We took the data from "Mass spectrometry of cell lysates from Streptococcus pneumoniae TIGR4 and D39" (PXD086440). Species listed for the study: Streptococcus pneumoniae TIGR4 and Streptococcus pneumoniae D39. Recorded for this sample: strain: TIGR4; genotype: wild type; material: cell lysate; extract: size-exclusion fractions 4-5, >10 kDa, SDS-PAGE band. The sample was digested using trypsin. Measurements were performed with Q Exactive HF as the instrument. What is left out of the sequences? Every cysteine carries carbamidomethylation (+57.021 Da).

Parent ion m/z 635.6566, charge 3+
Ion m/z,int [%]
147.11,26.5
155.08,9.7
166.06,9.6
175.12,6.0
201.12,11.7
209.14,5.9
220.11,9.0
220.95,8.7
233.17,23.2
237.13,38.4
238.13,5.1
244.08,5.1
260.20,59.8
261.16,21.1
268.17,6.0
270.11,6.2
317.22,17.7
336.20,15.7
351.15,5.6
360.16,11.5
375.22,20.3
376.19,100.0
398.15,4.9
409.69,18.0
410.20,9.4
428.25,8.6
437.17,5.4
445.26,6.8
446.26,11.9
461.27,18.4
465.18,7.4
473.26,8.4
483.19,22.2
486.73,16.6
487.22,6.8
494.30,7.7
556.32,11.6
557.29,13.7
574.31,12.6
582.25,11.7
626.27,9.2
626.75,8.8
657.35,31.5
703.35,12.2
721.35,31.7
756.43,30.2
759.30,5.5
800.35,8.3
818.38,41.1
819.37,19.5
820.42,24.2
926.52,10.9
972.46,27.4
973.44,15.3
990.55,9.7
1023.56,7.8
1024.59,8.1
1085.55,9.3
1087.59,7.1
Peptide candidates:
- VHVHTEDPGLVM[Oxidation]QEGLK	99%
PTMs: oxidation on M12 | Calculated mass: 1903.9462 Da | Precursor error: +0.9 ppm | Share of listed intensity explained: 49% | Cleavages seen: 14 of 16 | Organism: Streptococcus pneumoniae | Neutral mass: 1903.948 Da | Order not fixed by the main ion series: V1-H2, M12-Q13
Peak annotations: 147.11 y1, 260.20 y2, 317.22 y3, 446.26 y4, 721.35 y6, 820.42 y7, 990.55 y9, 1087.59 y10, 237.13 b2, 336.20 b3, 473.26 b4, 574.31 b5, 703.35 b6, 818.38 b7, 409.69 b7 2+, 972.46 b9, 486.73 b9 2+, 1085.55 b10, 428.25 y4-H2O, 556.32 y5-H2O, 557.29 y5-NH3, 209.14 a2, 155.08 PG internal, 268.17 PGL internal, 483.19 HTED internal